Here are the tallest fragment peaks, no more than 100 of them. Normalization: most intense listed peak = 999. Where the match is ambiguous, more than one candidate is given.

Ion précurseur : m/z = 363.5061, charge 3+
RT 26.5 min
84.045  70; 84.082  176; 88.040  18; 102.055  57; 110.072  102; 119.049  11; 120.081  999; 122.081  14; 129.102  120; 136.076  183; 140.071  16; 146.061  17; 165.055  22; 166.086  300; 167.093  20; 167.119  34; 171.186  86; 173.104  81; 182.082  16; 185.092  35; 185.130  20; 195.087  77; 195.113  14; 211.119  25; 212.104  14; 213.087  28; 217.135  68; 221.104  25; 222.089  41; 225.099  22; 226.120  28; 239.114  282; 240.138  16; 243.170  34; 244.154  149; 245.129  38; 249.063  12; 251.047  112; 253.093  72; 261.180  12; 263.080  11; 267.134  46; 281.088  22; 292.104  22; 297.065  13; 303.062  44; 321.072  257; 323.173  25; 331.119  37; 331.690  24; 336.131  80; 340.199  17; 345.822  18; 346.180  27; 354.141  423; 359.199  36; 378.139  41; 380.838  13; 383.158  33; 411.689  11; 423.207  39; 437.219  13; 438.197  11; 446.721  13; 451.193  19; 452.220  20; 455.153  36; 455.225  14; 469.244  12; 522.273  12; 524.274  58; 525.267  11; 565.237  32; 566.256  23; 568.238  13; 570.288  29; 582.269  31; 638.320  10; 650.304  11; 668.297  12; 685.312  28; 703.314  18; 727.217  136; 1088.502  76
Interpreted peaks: 166.086 -> y1, 267.134 -> y2, 524.274 -> y4, 638.320 -> y5, 239.114 -> b2, 354.141 -> b3, 451.193 -> b4, 565.237 -> b5, 411.689 -> b7++, 221.104 -> b2-H2O, 336.131 -> b3-H2O, 211.119 -> a2, 1088.502 -> precursor, 185.092 -> DP-CO internal, 212.104 -> PN internal, 213.087 -> DP internal, 225.099 -> HD-CO internal, 253.093 -> HD internal, 340.199 -> PNK internal, 455.225 -> DPNK internal, 469.244 -> PNKE internal, 570.288 -> PNKET internal, 84.045 -> imm. E-H2O, 84.082 -> imm. K-NH3, 88.040 -> imm. D, 102.055 -> imm. E, 110.072 -> imm. H, 120.081 -> imm. F
Peptide call: THDPNKETF (0.99)
Mods: none; Monoisotopic mass: 1087.4934 Da; Precursor error: +2.8 ppm; Matched intensity: 57%; Backbone bonds with an ion: 6 of 8; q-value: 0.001; Organism: Homo sapiens; Residues the ladder does not order: T1-H2, K6-E7

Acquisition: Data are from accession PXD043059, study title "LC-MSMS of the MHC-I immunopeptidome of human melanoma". Species of origin: Homo sapiens. Recorded for this sample: extract: MHC class I immunoprecipitated peptides. Protease treatment was omitted before the peptides were measured. MS instrument: orbitrap.